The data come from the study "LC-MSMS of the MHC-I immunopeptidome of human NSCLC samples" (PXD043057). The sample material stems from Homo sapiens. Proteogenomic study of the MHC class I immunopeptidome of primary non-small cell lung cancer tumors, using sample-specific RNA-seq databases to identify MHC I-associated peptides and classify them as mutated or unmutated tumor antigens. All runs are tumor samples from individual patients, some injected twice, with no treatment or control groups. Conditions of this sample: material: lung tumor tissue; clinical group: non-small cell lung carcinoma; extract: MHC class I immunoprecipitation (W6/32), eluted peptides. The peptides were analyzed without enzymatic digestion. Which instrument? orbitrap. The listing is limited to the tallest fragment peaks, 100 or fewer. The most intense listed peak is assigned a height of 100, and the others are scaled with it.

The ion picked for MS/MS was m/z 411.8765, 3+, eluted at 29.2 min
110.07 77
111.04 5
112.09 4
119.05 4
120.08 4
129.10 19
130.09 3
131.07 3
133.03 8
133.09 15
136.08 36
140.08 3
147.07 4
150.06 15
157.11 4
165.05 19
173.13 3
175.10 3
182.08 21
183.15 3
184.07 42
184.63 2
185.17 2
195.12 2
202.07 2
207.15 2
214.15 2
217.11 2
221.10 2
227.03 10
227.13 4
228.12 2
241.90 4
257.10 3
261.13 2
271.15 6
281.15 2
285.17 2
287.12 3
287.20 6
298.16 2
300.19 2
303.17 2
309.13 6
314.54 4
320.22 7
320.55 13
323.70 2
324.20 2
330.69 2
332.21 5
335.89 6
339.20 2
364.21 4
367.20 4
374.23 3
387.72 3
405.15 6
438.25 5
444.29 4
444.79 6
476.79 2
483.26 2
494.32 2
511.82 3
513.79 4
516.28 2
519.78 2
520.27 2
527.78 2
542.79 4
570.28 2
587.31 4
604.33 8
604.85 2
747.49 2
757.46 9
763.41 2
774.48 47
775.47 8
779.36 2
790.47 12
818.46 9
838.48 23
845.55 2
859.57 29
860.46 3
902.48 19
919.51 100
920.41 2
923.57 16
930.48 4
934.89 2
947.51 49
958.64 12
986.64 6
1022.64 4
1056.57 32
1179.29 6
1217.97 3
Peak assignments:
150.06,y1 +M
287.12,y2 +H
285.17,b2 +RQ
604.33,b4 +YR
818.46,b6 +LT
947.51,b7 +E
542.79,b8^2 +H
587.31,b4-17
930.48,b7-17
790.47,a6
919.51,a7
110.07,imm. H
112.09,imm. R-17
136.08,imm. Y
Proposed peptides:
  RQYRLTEHM [99%]
PTMs: none | Elemental formula: C52H84N18O15S | Error: -0.6 ppm | Share of listed intensity explained: 37% | Backbone bonds with an ion: 5 of 8 | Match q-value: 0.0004 | Order taken from the database: R1-Q2, Y3-R4, L5-T6